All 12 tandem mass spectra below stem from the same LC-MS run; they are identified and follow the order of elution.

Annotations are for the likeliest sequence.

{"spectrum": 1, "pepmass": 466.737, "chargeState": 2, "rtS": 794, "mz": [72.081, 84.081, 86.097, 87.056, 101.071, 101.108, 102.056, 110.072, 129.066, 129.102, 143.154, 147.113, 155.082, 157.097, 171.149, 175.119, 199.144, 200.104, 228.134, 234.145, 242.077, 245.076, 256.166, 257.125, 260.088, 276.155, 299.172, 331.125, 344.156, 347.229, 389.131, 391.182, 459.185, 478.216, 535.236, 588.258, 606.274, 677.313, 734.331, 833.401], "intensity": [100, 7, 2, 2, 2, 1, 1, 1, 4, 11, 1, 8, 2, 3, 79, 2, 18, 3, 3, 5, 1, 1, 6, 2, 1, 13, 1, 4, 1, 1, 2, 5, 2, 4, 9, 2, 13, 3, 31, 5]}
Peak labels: Imm-V at 72.081, Imm-K-NH3 at 84.081, GA-CO internal at 101.071, Imm-K at 101.108, Imm-E at 102.056, GA internal at 129.066, y1-H2O at 129.102, y1 at 147.113, VG internal at 157.097, a2 at 171.149, b2 at 199.144, GAA internal at 200.104, VGA internal at 228.134, GSD-H2O internal at 242.077, DE internal at 245.076, b3 at 256.166, GAAG internal at 257.125, GSD internal at 260.088, y2 at 276.155, VGAA internal at 299.172, AGSD internal at 331.125, GSDE internal at 389.131, y3 at 391.182, y4 at 478.216, y5 at 535.236, y6-H2O at 588.258, y6 at 606.274, y7 at 677.313, y8 at 734.331, y9 at 833.401
Hits:
#1 VVGAAGSDEK [confident]
Monoisotopic mass: 931.4611 Da | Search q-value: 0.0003

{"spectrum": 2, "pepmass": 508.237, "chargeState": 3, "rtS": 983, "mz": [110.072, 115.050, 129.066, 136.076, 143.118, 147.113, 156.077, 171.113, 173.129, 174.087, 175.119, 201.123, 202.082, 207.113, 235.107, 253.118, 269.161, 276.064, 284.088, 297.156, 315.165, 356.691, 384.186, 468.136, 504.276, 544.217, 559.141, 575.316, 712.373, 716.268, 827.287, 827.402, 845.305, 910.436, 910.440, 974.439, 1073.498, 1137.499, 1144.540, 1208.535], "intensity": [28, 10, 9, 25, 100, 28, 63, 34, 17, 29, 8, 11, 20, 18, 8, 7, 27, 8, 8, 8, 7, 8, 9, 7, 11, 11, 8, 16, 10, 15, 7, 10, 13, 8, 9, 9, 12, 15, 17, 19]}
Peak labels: Imm-H at 110.072, Imm-Y at 136.076, y1 at 147.113, a2 at 174.087, b2 at 202.082, b3-H2O at 297.156, b3 at 315.165, y7++ at 356.691, y5 at 504.276, y6 at 575.316, y7 at 712.373, y8 at 827.402, y9-CH4SO at 910.436, y9 at 974.439, y10-CH4SO at 1073.498, y10 at 1137.499, y11-CH4SO at 1144.540, y11 at 1208.535
Hits:
#1 NSIAYM[Oxidation]DHASGNVK [confident]
Monoisotopic mass: 1521.6882 Da | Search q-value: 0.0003 | Protein match: Collagen type III alpha 1 chain (COL3A1, A0A8C0MYN9) | Protein's organism: Canis lupus

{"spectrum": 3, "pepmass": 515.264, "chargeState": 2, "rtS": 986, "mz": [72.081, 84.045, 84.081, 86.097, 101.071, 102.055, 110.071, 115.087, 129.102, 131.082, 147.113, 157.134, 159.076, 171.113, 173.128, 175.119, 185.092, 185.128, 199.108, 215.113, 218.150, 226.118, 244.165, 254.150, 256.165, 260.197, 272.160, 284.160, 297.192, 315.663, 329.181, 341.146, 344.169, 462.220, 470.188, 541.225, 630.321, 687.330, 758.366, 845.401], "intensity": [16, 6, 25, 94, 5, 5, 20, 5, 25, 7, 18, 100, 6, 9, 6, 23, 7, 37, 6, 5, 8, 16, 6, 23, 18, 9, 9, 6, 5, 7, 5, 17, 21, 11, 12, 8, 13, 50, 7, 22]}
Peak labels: Imm-E-H2O at 84.045, Imm-K-NH3 at 84.081, Imm-L/I at 86.097, Imm-Q at 101.071, Imm-E at 102.055, y1-H2O at 129.102, SA-CO internal at 131.082, y1 at 147.113, a2 at 157.134, SA internal at 159.076, b2 at 185.128, y2 at 218.150, PQ internal at 226.118, a3 at 244.165, b3-H2O at 254.150, b3 at 272.160, y3-H2O at 329.181, PQD internal at 341.146, y6++ at 344.169, y4 at 462.220, PQDE internal at 470.188, PQDEA internal at 541.225, y6 at 687.330, y7 at 758.366, y8 at 845.401
Hits:
#1 ALSAPQDEAK [confident]
Monoisotopic mass: 1028.5138 Da | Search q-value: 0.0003 | Protein match: Plectin (PLEC, A0A8I3N0L9) | Protein's organism: Canis lupus

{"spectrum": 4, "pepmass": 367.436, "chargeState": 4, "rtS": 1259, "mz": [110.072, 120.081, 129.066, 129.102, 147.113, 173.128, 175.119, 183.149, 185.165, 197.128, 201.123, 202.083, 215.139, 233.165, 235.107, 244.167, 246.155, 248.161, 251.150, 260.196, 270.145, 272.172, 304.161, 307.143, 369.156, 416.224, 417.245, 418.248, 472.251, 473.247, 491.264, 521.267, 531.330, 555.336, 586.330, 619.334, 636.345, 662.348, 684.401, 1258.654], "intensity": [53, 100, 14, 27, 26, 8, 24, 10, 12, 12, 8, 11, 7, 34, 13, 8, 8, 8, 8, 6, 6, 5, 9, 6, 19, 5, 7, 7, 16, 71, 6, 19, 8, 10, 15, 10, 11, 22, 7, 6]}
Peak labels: Imm-H at 110.072, y1-H2O at 129.102, y1 at 147.113, y2 at 248.161, y6 at 684.401
Hits:
#1 QC[Carbamidomethyl]M[Oxidation]HPLSVHLTK [probable]
Monoisotopic mass: 1465.7170 Da | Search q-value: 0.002

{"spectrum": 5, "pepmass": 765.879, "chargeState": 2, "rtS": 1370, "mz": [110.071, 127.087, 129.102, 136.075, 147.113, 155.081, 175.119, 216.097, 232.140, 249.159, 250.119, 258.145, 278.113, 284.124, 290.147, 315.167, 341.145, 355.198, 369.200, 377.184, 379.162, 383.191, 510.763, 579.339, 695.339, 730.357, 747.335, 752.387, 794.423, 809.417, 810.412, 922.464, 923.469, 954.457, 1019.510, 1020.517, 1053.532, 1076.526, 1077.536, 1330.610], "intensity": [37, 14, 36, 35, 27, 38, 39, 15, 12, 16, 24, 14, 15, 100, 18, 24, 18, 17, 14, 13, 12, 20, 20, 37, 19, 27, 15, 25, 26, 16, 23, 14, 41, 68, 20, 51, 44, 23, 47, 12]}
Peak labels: Imm-H at 110.071, Imm-Y at 136.075, y1 at 175.119, y2 at 232.140, b3 at 315.167, y3 at 369.200, NYV internal at 377.184, TNY internal at 379.162, y5 at 579.339, y7 at 794.423, y8 at 954.457, y9 at 1053.532
Hits:
#1 VTNYVC[Carbamidomethyl]SQPLHGR [confident]
Monoisotopic mass: 1529.7409 Da | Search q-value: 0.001

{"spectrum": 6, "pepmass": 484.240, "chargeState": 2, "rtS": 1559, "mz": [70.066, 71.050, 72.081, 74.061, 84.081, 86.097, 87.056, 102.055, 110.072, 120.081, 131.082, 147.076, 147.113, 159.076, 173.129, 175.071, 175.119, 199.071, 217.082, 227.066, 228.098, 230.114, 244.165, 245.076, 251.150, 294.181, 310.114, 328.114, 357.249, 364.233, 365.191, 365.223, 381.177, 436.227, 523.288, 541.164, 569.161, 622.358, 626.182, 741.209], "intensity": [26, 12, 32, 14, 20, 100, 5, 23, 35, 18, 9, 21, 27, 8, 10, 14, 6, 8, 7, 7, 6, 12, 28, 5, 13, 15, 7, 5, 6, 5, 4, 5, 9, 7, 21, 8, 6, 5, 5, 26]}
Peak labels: Imm-V at 72.081, Imm-T at 74.061, Imm-K-NH3 at 84.081, a1 at 102.055, Imm-F at 120.081, y1 at 147.113, a2 at 217.082, b2-H2O at 227.066, SAA internal at 230.114, b2 at 245.076, y2 at 294.181, b3-H2O at 328.114, y3 at 365.223, y5 at 523.288, y6 at 622.358
Hits:
#1 EDTVSAAFK [confident]
Monoisotopic mass: 966.4658 Da | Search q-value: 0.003 | Protein match: Lumican (LUM, A0A8C0SV20) | Protein's organism: Canis lupus

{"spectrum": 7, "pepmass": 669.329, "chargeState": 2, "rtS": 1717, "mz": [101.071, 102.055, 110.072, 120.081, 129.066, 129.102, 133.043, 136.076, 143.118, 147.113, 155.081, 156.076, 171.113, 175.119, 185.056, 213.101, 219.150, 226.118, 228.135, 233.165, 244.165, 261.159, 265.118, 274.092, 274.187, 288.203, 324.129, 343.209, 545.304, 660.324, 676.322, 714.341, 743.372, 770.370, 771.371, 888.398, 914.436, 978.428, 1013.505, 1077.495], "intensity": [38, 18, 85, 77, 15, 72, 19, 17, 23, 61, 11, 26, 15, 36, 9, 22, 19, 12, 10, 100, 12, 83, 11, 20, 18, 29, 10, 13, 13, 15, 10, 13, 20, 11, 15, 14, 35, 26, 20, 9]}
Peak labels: Imm-F at 120.081, y1-H2O at 129.102, y1 at 147.113, a2 at 233.165, b2 at 261.159, y5 at 545.304, y6 at 660.324, y7-CH4SO at 743.372, y9-CH4SO at 914.436, y9 at 978.428, y10-CH4SO at 1013.505, y10 at 1077.495
Hits:
#1 IFVGNM[Oxidation]DNNGLK [probable]
Monoisotopic mass: 1336.6445 Da | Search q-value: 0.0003

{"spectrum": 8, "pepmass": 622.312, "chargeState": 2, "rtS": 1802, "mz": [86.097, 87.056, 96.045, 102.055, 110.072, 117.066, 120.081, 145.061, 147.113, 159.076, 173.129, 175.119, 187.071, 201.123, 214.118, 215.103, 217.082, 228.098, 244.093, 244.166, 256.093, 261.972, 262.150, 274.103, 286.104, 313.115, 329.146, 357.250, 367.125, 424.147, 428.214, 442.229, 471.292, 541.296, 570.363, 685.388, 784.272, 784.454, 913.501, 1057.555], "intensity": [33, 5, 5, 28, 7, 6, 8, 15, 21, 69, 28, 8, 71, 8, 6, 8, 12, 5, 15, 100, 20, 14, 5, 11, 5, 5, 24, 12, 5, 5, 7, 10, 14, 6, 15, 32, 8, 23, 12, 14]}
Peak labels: Imm-L/I at 86.097, Imm-N at 87.056, Imm-E at 102.055, GS-CO internal at 117.066, GS internal at 145.061, y1 at 147.113, a2 at 159.076, b2 at 187.071, VN internal at 214.118, VD internal at 215.103, SE internal at 217.082, b3 at 244.093, y2 at 244.166, EGS-H2O internal at 256.093, EGS internal at 274.103, b4-H2O at 313.115, DVN internal at 329.146, y3 at 357.250, VDVN internal at 428.214, DVNL internal at 442.229, y4 at 471.292, y5 at 570.363, y6 at 685.388, y7 at 784.454, y8 at 913.501, y10 at 1057.555
Hits:
#1 GEGSEVDVNLPK [confident]
Monoisotopic mass: 1242.6092 Da | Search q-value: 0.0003 | Protein match: AHNAK nucleoprotein (AHNAK, A0A8C0MJ24) | Protein's organism: Canis lupus

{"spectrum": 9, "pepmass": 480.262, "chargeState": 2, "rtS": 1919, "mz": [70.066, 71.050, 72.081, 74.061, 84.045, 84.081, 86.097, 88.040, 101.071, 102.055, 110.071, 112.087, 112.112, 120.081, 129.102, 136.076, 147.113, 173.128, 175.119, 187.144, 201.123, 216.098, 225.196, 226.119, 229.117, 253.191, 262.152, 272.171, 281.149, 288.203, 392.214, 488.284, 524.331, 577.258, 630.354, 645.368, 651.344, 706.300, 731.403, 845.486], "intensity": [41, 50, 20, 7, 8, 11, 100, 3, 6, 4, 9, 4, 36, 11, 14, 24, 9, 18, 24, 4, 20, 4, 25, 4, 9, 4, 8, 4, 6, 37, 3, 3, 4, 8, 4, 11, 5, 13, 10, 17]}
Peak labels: Imm-T at 74.061, Imm-L/I at 86.097, Imm-D at 88.040, Imm-R-NH3 at 112.087, y1 at 175.119, a2 at 201.123, b2 at 229.117, y2 at 288.203, y5 at 630.354, y6 at 731.403
Hits:
#1 LDTNLDIR [probable]
Monoisotopic mass: 958.5084 Da | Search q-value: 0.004

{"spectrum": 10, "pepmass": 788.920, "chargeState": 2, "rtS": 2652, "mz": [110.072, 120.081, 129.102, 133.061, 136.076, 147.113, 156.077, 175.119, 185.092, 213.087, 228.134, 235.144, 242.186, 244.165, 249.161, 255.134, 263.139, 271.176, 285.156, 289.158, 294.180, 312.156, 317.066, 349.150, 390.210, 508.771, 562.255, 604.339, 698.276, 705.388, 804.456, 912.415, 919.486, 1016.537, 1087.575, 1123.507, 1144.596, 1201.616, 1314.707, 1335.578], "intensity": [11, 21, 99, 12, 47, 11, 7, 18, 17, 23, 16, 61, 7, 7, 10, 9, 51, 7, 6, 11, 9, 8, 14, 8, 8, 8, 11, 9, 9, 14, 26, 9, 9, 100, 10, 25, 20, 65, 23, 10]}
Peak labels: Imm-Y at 136.076, y1 at 175.119, PD-CO internal at 185.092, PD internal at 213.087, IGG internal at 228.134, a2 at 235.144, b2 at 263.139, y3 at 289.158, PDV internal at 312.156, y4 at 390.210, y10++ at 508.771, y6 at 604.339, y7 at 705.388, y8 at 804.456, y9 at 919.486, y10 at 1016.537, y11 at 1087.575, y12 at 1144.596, y13 at 1201.616, y14 at 1314.707
Hits:
#1 VYIGGAPDVTTLTGGR [confident]
Monoisotopic mass: 1575.8257 Da | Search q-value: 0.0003 | Protein match: Basement membrane-specific heparan sulfate proteoglycan core protein (A0A8C0RWF7) | Protein's organism: Canis lupus

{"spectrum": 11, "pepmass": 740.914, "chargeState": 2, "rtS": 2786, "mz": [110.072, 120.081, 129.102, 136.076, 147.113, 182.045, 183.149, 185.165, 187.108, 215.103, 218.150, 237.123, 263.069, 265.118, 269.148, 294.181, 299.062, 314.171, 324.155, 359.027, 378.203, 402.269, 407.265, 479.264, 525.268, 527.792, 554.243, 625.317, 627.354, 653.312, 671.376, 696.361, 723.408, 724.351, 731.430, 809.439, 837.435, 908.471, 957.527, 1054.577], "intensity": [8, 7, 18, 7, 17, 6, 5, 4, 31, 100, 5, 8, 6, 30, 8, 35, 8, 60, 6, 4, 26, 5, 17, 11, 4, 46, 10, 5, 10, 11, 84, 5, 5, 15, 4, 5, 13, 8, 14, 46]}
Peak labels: y1-H2O at 129.102, y1 at 147.113, a2 at 187.108, b2 at 215.103, y2 at 218.150, b3 at 314.171, PPE internal at 324.155, y4 at 402.269, VLPP internal at 407.265, y9++ at 479.264, y10++ at 527.792, PPETE internal at 554.243, PPETEV internal at 653.312, y7 at 731.430, y9 at 957.527, y10 at 1054.577
Hits:
#1 DVVLPPETEVALAK [confident]
Monoisotopic mass: 1479.8185 Da | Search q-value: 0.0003 | Protein match: Microtubule-associated protein (MAP4, A0A8C0P3H4) | Protein's organism: Canis lupus

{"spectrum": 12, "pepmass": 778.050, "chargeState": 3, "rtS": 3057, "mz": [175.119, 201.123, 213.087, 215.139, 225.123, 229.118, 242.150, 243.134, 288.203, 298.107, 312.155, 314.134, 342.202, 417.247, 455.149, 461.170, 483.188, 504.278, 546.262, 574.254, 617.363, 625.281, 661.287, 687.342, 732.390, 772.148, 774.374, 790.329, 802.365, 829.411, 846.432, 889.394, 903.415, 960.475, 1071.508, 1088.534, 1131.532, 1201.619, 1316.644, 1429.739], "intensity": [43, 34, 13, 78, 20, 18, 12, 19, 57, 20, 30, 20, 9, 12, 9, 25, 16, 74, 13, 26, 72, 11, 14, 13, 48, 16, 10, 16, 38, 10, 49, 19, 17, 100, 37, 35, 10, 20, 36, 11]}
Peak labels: y1 at 175.119, IS internal at 201.123, PD internal at 213.087, a2 at 215.139, b2-H2O at 225.123, LD internal at 229.118, LQ internal at 242.150, b2 at 243.134, y2 at 288.203, b3-H2O at 312.155, PDT internal at 314.134, LLD internal at 342.202, y3 at 417.247, PDTM[Oxidation] internal at 461.170, y4 at 504.278, PDTM[Oxidation]L internal at 574.254, y5 at 617.363, b6-H2O at 625.281, PDTM[Oxidation]LL internal at 687.342, y6 at 732.390, b7 at 790.329, y7-NH3 at 829.411, y7 at 846.432, b8 at 903.415, y8 at 960.475, y9-NH3 at 1071.508, y9 at 1088.534, b10 at 1131.532, y10 at 1201.619, y11 at 1316.644, y12 at 1429.739
Hits:
#1 EISPDTM[Oxidation]LLDLQNNDISELR [confident]
Monoisotopic mass: 2331.1264 Da | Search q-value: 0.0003 | Protein match: Biglycan (BGN, O02678) | Protein's organism: Canis lupus

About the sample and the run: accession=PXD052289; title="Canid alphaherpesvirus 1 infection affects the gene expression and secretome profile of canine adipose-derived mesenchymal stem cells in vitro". In terms of species, the sample is from Canis lupus familiaris. Conditioned DMEM low glucose collected 48 h after infection (MOI 0.5) or mock; DTT/iodoacetamide, TCA/deoxycholate precipitation, trypsin digestion; EASY-nLC 1200 2 h gradient, Q Exactive Plus DDA top12; spectral counting. The sample: material: secretome (conditioned medium) of adipose-derived mesenchymal stem cells; medium: DMEM low glucose. The protease here was trypsin. The instrument in this experiment was Q Exactive Plus.